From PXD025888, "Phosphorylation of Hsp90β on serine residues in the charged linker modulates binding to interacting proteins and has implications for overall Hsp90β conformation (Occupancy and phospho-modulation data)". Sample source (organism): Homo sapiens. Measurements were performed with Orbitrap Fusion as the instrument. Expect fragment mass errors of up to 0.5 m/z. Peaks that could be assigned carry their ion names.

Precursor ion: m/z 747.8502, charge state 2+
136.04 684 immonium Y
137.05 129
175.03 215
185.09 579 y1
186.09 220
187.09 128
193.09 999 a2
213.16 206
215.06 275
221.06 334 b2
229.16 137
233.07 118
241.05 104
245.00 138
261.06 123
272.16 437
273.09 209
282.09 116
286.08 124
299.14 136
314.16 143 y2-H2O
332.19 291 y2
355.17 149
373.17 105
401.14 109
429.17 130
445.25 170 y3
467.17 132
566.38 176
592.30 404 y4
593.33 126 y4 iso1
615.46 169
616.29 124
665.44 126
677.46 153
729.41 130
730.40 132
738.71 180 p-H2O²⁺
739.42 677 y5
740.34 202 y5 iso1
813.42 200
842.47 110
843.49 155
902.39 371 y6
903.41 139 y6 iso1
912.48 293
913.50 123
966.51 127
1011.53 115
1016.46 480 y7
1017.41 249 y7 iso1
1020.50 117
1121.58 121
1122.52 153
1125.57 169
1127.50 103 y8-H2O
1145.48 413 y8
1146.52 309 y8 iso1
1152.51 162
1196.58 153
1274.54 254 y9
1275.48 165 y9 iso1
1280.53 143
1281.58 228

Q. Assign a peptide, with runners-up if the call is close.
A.
  GYEENYFFIFR(+10.01) [99%]

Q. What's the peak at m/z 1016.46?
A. m/z 1016.46 represents y7, namely the last 7 residues (NYFFIFR), charge 1+.

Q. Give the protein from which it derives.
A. RNA polymerase II-associated factor 1 homolog (PAF1, Q8N7H5), residues 306 to 316.